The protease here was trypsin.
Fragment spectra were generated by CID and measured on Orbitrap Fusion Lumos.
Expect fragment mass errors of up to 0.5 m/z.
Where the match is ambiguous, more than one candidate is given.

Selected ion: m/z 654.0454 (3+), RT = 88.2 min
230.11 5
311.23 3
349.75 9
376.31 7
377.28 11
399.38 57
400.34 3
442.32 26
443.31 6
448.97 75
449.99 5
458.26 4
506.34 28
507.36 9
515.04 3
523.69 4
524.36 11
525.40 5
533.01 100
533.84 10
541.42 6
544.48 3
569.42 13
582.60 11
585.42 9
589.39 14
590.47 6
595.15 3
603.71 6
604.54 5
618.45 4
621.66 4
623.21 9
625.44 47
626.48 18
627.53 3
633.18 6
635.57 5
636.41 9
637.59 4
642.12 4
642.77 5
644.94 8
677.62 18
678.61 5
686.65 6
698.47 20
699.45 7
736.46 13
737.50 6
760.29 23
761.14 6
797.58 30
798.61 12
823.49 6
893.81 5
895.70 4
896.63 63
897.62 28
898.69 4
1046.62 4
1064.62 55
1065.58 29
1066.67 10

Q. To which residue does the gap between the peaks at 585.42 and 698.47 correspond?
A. The peaks are 113.05 apart, matching leucine or isoleucine (L/I) with residue mass 113.08.

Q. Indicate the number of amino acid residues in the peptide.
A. The peptide is 17 residues long.

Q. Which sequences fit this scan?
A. (+229.16)-QAGVIVVPGSSFFPGLR (confidence 99%)

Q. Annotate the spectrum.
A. 349.75 b5(2+), 399.38 b6(2+), 442.32 y4, 443.31 y4+i, 448.97 b7(2+), 458.26 a3, 533.01 y10(2+), 569.42 b10(2+), 582.60 y11(2+), 585.42 b4, 589.39 y5, 590.47 y5+i, 677.62 b12-H2O(2+), 698.47 b5, 699.45 b5+i, 736.46 y6, 737.50 y6+i, 760.29 b13(2+), 797.58 b6, 798.61 b6+i, 823.49 y7, 896.63 b7, 897.62 b7+i, 1046.62 y10-H2O, 1064.62 y10, 1065.58 y10+i